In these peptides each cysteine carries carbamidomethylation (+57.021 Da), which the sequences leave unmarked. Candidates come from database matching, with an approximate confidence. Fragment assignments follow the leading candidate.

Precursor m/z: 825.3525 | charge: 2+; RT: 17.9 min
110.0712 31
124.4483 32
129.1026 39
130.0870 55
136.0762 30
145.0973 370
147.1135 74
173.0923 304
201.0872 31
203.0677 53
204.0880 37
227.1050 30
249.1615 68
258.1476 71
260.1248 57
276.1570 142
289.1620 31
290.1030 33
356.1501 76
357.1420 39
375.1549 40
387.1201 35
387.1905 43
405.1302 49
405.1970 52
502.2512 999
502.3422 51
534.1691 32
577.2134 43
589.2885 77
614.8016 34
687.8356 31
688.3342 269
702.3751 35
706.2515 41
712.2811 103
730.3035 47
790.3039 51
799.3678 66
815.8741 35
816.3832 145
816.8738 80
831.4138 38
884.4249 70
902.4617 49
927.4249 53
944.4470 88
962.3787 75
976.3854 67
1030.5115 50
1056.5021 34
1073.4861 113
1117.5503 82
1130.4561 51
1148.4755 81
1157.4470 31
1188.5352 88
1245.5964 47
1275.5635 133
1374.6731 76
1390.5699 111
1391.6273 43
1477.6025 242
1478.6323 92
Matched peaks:
147.11  y1 +K
276.16  y2 +E
405.20  y3 +E
502.25  y4 +P
688.33  y5 +W
816.38  y6 +Q
944.45  y7 +Q
1073.49  y8 +E
1188.54  y9 +D
1275.56  y10 +S
1390.57  y11 +D
1477.60  y12 +S
173.09  b2 +TA
260.12  b3 +S
375.15  b4 +D
577.21  b6 +SD
706.25  b7 +E
962.38  b9 +QQ
129.10  y1-H2O
130.09  y1-NH3
258.15  y2-H2O
387.19  y3-H2O
799.37  y6-NH3
927.42  y7-NH3
730.30  y12-H2O(2+)
357.14  b4-H2O
1130.46  b10-H2O
145.10  a2
203.07  internal-SD
227.11  internal-PE
Best match: TASDSDEQQWPEEK
How sure: almost certain, 99%
Calculated monoisotopic mass: 1648.6853 Da
Precursor mass error: +3.1 ppm
Bonds covered: 12 of 13
Protein match: Sister chromatid cohesion protein PDS5 homolog B (Pds5b, Q4VA53)
Taxon: Mus musculus
Precursor neutral mass: 1648.690 Da
Stretches of unproven order: T1-A2

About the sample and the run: organism=Mus musculus. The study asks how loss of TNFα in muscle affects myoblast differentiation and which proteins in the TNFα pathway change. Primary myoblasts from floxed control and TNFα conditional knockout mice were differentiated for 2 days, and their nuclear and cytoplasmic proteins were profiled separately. Experimental condition: material: primary myoblasts; genotype: floxed control (Tnf flox); time: 2 days differentiation; extract: nuclear protein fraction. enzyme=trypsin. Note that the data were acquired on Orbitrap Exploris 480 with HCD fragmentation.